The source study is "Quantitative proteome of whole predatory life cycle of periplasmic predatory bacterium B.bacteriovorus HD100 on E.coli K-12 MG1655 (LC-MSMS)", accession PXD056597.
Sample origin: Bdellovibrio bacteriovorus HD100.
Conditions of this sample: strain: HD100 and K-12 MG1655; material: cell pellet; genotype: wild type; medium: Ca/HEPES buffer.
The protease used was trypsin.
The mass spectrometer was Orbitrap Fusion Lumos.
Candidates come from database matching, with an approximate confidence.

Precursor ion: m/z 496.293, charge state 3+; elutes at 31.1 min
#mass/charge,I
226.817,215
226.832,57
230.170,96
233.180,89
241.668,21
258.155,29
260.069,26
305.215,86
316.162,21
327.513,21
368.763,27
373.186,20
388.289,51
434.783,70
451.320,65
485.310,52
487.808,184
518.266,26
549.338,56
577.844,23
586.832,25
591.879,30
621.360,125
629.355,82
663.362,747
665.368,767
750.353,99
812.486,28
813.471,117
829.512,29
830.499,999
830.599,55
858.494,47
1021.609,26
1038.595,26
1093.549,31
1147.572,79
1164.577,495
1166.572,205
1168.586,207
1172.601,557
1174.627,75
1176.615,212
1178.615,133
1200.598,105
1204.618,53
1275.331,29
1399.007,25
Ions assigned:
y_5: 518.266
y_7: 750.353
b_2++: 434.783
b_3++: 485.310
b_4++: 549.338
b_5++: 577.844
b_6++: 621.360
y_3-NH3: 316.162
y_4-NH3: 373.186
whole tag: 305.215
Best candidate: [TMTpro]-K[TMTpro]MTQGSAR
Match confidence: 0.90
PTMs: a TMTpro tag on the N-terminus and a TMTpro tag on K1
Calculated mass: 1485.8583 Da
Intensity explained: 9%
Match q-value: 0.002
From protein: FxsA protein (Bd3523, Q6MHL8)
Location: 115-122
Precursor neutral mass: 1485.857 Da